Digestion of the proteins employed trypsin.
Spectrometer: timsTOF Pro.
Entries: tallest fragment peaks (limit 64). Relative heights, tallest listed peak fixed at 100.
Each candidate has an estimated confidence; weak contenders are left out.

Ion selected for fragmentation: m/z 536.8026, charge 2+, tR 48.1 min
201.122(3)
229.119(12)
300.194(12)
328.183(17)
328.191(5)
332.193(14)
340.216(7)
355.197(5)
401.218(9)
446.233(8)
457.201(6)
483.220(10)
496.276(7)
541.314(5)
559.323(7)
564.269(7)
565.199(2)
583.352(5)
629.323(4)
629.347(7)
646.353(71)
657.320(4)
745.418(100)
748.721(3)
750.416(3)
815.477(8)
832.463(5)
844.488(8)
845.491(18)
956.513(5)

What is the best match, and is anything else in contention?
DLVVSLNGQK
Confidence: high, 99%

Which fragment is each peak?
201.122,a2
229.119,b2
300.194,a3
328.183,b3
332.193,y3
446.233,y4
496.276,b5-H2O
559.323,y5
629.323,y6-NH3
646.353,y6
745.418,y7
844.488,y8

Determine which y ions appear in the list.
y3, y4, y5, y6, y7 and y8.